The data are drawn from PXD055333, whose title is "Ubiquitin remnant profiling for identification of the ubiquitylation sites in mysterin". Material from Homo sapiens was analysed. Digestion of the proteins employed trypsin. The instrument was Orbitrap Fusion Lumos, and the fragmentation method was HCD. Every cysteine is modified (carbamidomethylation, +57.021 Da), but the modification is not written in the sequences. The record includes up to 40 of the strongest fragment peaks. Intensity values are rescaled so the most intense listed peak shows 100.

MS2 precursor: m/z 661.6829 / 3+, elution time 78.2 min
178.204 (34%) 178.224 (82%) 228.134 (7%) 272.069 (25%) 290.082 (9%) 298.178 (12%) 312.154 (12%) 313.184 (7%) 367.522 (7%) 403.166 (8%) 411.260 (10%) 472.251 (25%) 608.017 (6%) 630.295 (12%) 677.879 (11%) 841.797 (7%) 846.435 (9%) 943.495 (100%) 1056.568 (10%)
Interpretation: [+42.0106]-SCINLPTVLPGSPSK[+114.0429]TR
Certainty: 0.90
Modifications: acetylation on the N-terminus and a diglycine remnant of ubiquitin on K15
Elemental formula: C84H143N25O28S
Monoisotopic mass: 1982.0255 Da
Precursor error: +0.7 ppm
Explained intensity: 58%
Bond coverage: 6 of 16
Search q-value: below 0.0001
Protein match: Thymidine kinase, cytosolic (TK1, P04183)
Protein positions: 2-18
Measured neutral mass: 1982.027 Da
Order not fixed by the main ion series: S1-C2, N4-L5, P6-V8, G11-R17
Peak annotations: int(IN) at 228.134, b2-H2O at 272.069, b2 at 290.082, int(PTV) at 298.178, b3 at 403.166, int(LPTV) at 411.260, y8++ at 472.251, b5 at 630.295, y7 at 846.435, y8 at 943.495, y9 at 1056.568